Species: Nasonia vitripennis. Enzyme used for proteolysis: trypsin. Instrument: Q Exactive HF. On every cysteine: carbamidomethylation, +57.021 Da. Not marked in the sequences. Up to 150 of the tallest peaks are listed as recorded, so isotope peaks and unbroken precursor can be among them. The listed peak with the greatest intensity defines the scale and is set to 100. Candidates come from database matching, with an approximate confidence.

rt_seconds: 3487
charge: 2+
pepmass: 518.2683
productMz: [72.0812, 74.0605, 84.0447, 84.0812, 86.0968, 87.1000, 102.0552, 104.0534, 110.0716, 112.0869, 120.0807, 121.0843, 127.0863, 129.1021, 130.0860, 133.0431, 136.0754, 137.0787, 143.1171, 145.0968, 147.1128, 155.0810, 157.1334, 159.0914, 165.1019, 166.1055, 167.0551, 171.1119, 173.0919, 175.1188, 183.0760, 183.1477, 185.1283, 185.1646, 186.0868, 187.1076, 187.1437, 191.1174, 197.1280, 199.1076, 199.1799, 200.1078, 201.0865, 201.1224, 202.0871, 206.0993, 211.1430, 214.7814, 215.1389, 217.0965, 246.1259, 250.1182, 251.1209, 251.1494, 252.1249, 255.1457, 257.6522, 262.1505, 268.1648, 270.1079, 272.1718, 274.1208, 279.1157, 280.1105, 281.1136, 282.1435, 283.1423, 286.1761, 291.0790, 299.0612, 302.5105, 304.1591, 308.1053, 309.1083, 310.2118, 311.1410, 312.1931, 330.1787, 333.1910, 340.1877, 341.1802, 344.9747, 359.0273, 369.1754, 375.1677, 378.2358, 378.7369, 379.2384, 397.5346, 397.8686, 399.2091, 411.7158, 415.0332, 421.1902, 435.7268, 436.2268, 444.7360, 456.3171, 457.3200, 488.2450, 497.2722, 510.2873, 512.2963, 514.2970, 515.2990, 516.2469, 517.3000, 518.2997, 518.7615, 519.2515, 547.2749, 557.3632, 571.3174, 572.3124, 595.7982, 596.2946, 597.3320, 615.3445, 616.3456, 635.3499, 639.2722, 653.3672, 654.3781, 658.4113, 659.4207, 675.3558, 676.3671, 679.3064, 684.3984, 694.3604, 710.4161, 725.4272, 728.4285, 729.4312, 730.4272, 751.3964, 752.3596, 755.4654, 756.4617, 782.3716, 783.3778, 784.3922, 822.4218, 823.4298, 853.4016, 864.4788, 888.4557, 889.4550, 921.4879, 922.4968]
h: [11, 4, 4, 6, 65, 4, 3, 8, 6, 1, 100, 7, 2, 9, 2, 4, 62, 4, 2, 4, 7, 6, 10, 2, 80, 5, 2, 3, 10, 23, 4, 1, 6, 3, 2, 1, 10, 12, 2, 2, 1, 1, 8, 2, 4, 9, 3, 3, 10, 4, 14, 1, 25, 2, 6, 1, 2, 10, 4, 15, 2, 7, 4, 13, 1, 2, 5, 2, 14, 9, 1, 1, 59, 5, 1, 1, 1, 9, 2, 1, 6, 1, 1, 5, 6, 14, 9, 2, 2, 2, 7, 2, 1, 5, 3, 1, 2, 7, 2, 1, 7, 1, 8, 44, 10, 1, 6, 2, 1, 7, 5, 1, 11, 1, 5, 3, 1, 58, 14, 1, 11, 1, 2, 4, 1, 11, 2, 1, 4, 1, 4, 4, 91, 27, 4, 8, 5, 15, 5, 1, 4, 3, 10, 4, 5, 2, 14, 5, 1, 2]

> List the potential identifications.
{"FCITPLER": "99%"}

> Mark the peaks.
120.0807 -> imm(F), 728.4285 -> y(6)+, 86.0968 -> imm(L/I), 308.1053 -> b(2)+, 615.3445 -> y(5)+, 514.2970 -> y(4)+, 729.4312 -> y(6)+ isotope, 175.1188 -> y(1)+, 246.1259 -> int CI-CO, 888.4557 -> y(7)+, 616.3456 -> y(5)+ isotope, 280.1105 -> a(2)+, 515.2990 -> y(4)+ isotope, 215.1389 -> int IT, 187.1437 -> int IT-CO, 121.0843 -> imm(F) isotope, 497.2722 -> y(4)-NH3+, 274.1208 -> int CI, 375.1677 -> int CIT, 309.1083 -> b(2)+ isotope, 889.4550 -> y(7)+ isotope, 421.1902 -> b(3)+, 710.4161 -> y(6)-H2O+, 74.0605 -> imm(T), 133.0431 -> imm(C(cam)), 84.0447 -> imm(E-H2O), 87.1000 -> imm(L/I) isotope, 435.7268 -> y(7)-H2O++, 211.1430 -> int PL, 102.0552 -> imm(E), 171.1119 -> int TP-CO, 444.7360 -> y(7)++, 197.1280 -> int IT-H2O, 257.6522 -> y(4)++, 199.1076 -> int TP, 597.3320 -> y(5)-H2O+, 183.1477 -> int PL-CO, 340.1877 -> int PLE, 312.1931 -> int ITP, 304.1591 -> y(2)+, 112.0869 -> imm(R-NH3), 281.1136 -> a(2)+ isotope, 436.2268 -> y(7)-H2O++ isotope

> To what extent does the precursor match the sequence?
The theoretical value, m/z 518.2682, yields a relative error of +0.1 ppm.